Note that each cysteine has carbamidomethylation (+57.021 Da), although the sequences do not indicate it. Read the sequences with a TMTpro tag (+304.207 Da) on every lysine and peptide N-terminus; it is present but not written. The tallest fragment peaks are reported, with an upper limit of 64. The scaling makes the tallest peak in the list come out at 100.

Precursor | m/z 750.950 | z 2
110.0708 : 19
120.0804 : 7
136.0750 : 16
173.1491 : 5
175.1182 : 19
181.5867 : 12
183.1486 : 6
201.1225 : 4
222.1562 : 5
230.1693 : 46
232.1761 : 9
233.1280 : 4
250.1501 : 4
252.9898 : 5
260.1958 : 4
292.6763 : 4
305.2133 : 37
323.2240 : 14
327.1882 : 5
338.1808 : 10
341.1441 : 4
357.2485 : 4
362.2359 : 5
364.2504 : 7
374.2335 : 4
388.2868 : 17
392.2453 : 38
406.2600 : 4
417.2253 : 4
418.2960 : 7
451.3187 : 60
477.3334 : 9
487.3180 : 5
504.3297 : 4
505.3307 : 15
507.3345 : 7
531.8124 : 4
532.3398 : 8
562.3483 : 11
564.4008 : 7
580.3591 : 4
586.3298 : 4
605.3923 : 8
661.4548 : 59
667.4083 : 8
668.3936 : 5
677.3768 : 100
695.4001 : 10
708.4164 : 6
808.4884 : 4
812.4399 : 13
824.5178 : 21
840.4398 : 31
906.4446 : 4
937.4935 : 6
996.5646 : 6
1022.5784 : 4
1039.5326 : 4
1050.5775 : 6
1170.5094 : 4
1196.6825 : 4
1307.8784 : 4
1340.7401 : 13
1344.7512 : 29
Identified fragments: 451.3187 = y1 | 564.4008 = y2 | 661.4548 = y3 | 824.5178 = y4 | 996.5646 = y6 | 392.2453 = b1 | 505.3307 = b2 | 562.3483 = b3 | 677.3768 = b4 | 840.4398 = b5 | 937.4935 = b6 | 1050.5775 = b7 | 487.3180 = b2-H2O | 364.2504 = a1 | 477.3334 = a2 | 812.4399 = a5 | 1022.5784 = a7 | 136.0750 = Imm-Y | 305.2133 = whole tag
Call: SLGDYPLK (99%)
PTMs: only the fixed ones
Elemental formula: C57[13C]14H115N11[15N]4O19
Monoisotopic mass: 1499.8845 Da
Protein's organism: Mus musculus
Measured neutral mass: 1499.885 Da
Residues whose order the peaks leave open: none
Probably co-isolated: LGGYLSEDQATPENPTVR/3 at m/z 751.06, with 175.1182 = y1 | 532.3398 = b3 | 586.3298 = y5 | 695.4001 = b4 | 808.4884 = b5

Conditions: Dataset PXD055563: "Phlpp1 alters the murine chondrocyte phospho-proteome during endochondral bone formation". The sample derives from Mus musculus. Sample details: material: chondrocytes; extract: total protein (unenriched); fraction: 10. Proteins were subjected to digestion with trypsin. Spectra from Orbitrap Fusion Lumos.